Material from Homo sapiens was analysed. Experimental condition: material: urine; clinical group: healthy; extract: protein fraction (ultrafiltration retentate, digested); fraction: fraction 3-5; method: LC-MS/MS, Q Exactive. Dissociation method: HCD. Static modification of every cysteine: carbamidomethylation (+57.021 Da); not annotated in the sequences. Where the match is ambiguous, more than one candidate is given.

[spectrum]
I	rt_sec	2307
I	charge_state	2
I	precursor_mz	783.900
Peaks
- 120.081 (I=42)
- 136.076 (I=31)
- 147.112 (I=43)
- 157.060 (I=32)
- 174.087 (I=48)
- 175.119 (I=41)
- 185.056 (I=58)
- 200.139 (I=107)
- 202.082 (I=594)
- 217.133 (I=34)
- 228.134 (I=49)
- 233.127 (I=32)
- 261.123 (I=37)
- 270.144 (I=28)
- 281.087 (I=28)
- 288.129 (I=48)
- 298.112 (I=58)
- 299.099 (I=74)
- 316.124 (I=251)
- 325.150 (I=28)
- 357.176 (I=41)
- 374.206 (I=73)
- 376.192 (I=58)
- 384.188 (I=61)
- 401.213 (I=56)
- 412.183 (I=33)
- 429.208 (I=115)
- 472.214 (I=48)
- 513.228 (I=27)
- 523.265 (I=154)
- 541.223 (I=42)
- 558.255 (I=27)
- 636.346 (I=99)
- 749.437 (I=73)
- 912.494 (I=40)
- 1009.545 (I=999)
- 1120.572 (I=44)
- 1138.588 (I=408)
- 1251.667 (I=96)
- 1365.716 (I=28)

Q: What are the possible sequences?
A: NSNIEPYLIFSNR, probability 0.99

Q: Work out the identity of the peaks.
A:
mz,ion
120.081,Imm-F
136.076,Imm-Y
174.087,a2+
175.119,y1+
185.056,b2-NH3+
200.139,internal-NI-CO
202.082,b2+
228.134,internal-NI
233.127,internal-PY-CO
261.123,internal-PY
288.129,a3+
298.112,b3-H2O+
299.099,b3-NH3+
316.124,b3+
357.176,internal-NIE
374.206,internal-PYL
376.192,y3+
401.213,a4+
412.183,b4-NH3+
429.208,b4+
523.265,y4+
541.223,b5-NH3+
558.255,b5+
636.346,y5+
749.437,y6+
912.494,y7+
1009.545,y8+
1120.572,y9-H2O+
1138.588,y9+
1251.667,y10+
1365.716,y11+

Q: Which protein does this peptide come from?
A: Low-density lipoprotein receptor-related protein 2 (LRP2, P98164), residues 3194 to 3206.